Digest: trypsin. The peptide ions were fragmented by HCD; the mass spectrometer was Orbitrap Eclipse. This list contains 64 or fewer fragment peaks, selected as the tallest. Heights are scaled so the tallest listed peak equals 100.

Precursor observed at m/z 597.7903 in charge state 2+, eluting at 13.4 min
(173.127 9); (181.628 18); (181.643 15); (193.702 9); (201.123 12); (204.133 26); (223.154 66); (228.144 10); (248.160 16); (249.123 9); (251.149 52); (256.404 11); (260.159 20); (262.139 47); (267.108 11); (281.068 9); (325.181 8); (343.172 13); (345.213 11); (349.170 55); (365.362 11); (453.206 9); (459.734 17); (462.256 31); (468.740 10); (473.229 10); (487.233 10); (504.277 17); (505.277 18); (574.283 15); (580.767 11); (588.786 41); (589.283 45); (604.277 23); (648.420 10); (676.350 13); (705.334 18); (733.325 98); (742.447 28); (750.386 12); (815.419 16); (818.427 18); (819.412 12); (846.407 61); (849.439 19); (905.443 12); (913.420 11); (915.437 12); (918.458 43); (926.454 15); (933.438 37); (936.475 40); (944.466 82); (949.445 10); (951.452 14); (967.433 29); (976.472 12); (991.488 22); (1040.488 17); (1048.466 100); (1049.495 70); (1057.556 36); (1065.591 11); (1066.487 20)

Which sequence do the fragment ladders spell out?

The precursor m/z of 597.7903 at charge 2+ translates to a neutral mass of 1193.566 Da.

Series: y; read from: C-terminus; start: water plus a proton (19.018):
y2 262.139: +243.121 = possibly D + K, or R + S
y3 349.170: +87.031 = S
y4 462.256: +113.086 = L/I
y6 705.334: +243.078 = possibly D + Q, or E + N
y8 967.433: +262.099 = possibly D + F, or M + M
How far from the last y ion to MH+? 227.14 = possibly A + R, or L/I + N, or Q + V

b ions: N-terminus first, starting mass one proton (1.007):
b2 228.144: +227.137 = possibly A + R, or L/I + N, or Q + V
b3 343.172: +115.028 = D
b5 604.277: +261.105 = possibly F + N
b6 733.325: +129.048 = E
b7 846.407: +113.082 = L/I
b8 933.438: +87.031 = S
b9 1048.466: +115.028 = D
What remains between the final b ion and the whole peptide (MH+, less water)? 128.10 = K

From b 343.172, y 705.334 and the neutral mass: 147.07 = F
From b 604.277, y 705.334 and the neutral mass: 114.03 = N

What the steps support is [227.137]DFNELSDK; they leave the rest open. Each L may be isoleucine.

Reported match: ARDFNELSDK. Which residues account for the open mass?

227.137: AR, 227.138 by calculation
Total: 1193.568 Da calculated, 1193.566 Da from the precursor.

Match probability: 99%
Marked peaks: 228.144 b2, 262.139 y2, 343.172 b3, 349.170 y3, 462.256 y4, 588.786 parent-H2O^2, 589.283 parent-H2O^2 isotope, 604.277 b5, 705.334 y6, 733.325 b6, 846.407 b7, 905.443 a8, 933.438 b8, 967.433 y8, 1048.466 b9